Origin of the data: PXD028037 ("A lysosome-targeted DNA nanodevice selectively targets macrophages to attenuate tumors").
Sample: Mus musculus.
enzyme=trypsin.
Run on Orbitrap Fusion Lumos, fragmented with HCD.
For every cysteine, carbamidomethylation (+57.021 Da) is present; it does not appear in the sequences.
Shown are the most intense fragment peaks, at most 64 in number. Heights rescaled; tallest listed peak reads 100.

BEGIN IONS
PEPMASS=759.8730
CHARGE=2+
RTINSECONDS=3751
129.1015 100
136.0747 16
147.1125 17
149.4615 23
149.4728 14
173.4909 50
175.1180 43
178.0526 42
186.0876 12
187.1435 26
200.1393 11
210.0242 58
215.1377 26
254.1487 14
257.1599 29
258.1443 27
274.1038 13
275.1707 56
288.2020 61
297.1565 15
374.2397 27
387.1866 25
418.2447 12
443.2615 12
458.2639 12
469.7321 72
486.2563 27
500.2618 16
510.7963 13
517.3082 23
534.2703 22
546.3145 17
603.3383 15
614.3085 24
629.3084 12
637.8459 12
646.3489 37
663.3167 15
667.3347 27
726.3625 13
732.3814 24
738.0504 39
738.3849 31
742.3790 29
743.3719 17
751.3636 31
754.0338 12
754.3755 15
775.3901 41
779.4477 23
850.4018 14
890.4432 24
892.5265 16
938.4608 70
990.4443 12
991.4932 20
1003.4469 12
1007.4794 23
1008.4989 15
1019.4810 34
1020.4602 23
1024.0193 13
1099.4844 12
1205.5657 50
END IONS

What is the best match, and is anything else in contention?
* NAKWENLECVQK [very high]

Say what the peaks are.
129.1015: y1-H2O | 147.1125: y1 | 186.0876: b2 | 257.1599: y2-H2O | 258.1443: y2-NH3 | 275.1707: y2 | 297.1565: b3-NH3 | 374.2397: y3 | 500.2618: b4 | 534.2703: y4 | 629.3084: b5 | 663.3167: y5 | 667.3347: y10^2+ | 751.3636: precursor-NH3^2+ | 890.4432: y7 | 1019.4810: y8 | 1205.5657: y9

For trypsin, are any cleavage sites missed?
No cut occurred after K3, so the count is 1.